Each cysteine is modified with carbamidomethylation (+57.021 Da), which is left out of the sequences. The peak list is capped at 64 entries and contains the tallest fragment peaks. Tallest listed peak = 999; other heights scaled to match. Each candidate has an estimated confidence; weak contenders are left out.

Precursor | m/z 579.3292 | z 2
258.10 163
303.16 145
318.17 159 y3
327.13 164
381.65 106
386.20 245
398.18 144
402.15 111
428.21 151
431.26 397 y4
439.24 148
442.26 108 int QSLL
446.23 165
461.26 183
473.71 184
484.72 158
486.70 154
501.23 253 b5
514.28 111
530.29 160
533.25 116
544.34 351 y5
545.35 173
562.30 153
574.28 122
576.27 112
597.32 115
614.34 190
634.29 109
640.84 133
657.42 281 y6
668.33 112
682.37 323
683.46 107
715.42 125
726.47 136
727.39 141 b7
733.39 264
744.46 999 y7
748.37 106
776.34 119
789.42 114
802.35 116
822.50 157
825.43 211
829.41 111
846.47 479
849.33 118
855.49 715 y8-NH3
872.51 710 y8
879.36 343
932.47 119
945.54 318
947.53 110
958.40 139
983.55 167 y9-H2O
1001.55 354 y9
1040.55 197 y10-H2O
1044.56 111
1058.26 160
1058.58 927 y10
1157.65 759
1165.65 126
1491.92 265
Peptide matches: {"VGEQSLLLGNK": "99%"}
Modified residues: none | Precursor mass error: -1.2 ppm | Precursor neutral mass: 1156.644 Da | Residues the ladder does not order: G9-K11

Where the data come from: The proteins were cleaved with trypsin. Instrument used: timsTOF Pro.